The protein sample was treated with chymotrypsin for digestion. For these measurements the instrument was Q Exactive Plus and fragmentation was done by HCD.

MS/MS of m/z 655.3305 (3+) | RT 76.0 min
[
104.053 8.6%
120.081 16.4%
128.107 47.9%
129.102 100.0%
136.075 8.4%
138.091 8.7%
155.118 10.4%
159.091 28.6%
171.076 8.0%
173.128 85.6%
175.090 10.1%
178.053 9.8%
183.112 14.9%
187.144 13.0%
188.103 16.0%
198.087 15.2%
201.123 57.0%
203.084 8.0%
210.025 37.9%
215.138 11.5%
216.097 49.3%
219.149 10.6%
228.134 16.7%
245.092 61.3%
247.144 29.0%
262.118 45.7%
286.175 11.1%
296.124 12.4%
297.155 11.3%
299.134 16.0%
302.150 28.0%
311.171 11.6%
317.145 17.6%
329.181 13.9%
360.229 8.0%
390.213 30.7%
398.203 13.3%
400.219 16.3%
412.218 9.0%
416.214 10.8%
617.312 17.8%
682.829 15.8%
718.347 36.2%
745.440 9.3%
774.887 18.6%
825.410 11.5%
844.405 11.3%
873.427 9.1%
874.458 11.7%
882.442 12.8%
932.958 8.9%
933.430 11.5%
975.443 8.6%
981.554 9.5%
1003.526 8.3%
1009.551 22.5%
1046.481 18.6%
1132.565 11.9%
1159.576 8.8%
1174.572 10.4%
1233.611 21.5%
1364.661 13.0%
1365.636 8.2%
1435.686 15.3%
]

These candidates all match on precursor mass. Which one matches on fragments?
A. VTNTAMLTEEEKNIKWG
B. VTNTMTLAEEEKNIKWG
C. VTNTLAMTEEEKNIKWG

Option C, VTNTLAMTEEEKNIKWG. In terms of matched b and y ions, the counts are 13 for A, 11 for B and 17 for C.

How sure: confident
Annotated peaks: Imm-M 104.053, Imm-W 159.091, a2 173.128, int(AM-CO) 175.090, b2-H2O 183.112, int(TL-CO) 187.144, int(TN-CO) 188.103, int(TN-H2O) 198.087, b2 201.123, int(AM) 203.084, int(TL) 215.138, int(TN) 216.097, int(NI) 228.134, y2 262.118, int(TLA) 286.175, b3-H2O 297.155, int(TNT-H2O) 299.134, int(NTL-H2O) 311.171, int(TNT) 317.145, int(NTL) 329.181, y3 390.213, b4-H2O 398.203, int(NTLA) 400.219, b4 416.214, y10^2+ 617.312, y11^2+ 682.829, y12^2+ 718.347, y6 745.440, y13^2+ 774.887, y14^2+ 825.410, y15-H2O^2+ 873.427, y15^2+ 882.442, y16^2+ 932.958, y8 1003.526, y9 1132.565, y10 1233.611, y11 1364.661, y12 1435.686